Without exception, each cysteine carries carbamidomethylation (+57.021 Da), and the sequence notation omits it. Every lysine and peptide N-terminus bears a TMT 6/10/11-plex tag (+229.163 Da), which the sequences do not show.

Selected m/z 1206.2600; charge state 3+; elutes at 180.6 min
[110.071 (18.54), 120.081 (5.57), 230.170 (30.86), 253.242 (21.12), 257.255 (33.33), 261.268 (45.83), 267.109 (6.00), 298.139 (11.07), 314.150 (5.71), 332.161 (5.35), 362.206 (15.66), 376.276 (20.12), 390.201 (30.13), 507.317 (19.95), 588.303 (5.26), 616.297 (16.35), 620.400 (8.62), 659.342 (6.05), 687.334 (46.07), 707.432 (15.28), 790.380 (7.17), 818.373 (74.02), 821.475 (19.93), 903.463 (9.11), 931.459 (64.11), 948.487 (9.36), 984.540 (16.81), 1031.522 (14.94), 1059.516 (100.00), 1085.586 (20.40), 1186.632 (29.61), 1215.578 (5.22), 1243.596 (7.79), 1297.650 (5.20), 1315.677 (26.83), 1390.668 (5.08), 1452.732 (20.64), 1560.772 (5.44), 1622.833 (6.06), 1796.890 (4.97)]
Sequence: CPEAMLQPSFLGM(+15.99)ESAGLHETTYNSIMK, probability 65%; alternatively CPEAMLQPSFLGMESSGLHETTYNSIMK, probability 20%
Neutral mass: 3615.758 Da
Peak annotations for the leading candidate:
* 110.071 = immonium H
* 120.081 = immonium F
* 230.170 = tag ion
* 267.109 = int. HE
* 298.139 = int. PEA
* 314.150 = int. PSF-H2O
* 332.161 = int. PSF
* 362.206 = a1
* 376.276 = y1
* 390.201 = b1
* 507.317 = y2
* 588.303 = a3
* 616.297 = b3
* 620.400 = y3
* 659.342 = a4
* 687.334 = b4
* 707.432 = y4
* 790.380 = a5
* 818.373 = b5
* 821.475 = y5
* 903.463 = a6
* 931.459 = b6
* 984.540 = y6
* 1031.522 = a7
* 1059.516 = b7
* 1085.586 = y7
* 1186.632 = y8
* 1243.596 = b9
* 1315.677 = y9
* 1390.668 = b10
* 1452.732 = y10
* 1560.772 = b12
* 1622.833 = y12

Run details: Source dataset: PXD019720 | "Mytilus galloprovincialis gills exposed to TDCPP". The sample analysed here came from Mytilus galloprovincialis. For digestion, trypsin was used. Recorded on LTQ Orbitrap Elite.